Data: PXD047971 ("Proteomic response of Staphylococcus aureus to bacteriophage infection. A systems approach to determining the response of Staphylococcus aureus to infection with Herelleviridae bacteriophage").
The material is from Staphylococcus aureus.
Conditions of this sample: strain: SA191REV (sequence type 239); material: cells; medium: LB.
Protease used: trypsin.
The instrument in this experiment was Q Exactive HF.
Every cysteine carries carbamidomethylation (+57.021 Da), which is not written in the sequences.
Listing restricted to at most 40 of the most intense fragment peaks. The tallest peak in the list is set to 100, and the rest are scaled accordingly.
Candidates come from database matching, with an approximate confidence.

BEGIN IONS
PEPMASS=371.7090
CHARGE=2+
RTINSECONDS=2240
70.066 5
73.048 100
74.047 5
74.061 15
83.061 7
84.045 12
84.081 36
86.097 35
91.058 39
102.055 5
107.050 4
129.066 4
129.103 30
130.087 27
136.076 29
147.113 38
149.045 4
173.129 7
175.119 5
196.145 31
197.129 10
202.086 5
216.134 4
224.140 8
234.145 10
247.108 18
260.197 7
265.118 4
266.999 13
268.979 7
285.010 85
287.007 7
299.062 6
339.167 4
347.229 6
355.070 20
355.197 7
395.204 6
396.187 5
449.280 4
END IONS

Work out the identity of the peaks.
| m/z | ion |
|---|---|
| 84.045 | a1 |
| 84.081 | immonium K-NH3 |
| 86.097 | immonium L/I |
| 129.103 | y1-H2O |
| 130.087 | y1-NH3 |
| 147.113 | y1 |
| 197.129 | a2 |
| 216.134 | y2-H2O |
| 234.145 | y2 |
| 339.167 | b3 |
| 347.229 | y3 |
| 396.187 | b4 |

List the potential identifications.
(pyro)-QINGLSK
Estimated confidence: 99%

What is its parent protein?
Phosphoenolpyruvate-protein phosphotransferase (ptsI, P51183), residues 538 to 544; it is shared, with other genes numbering 3.

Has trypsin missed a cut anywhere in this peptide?
Zero missed sites.

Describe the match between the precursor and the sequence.
Theoretical m/z = 371.7083, thus error = +1.8 ppm.

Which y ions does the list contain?
y1, y2 and y3.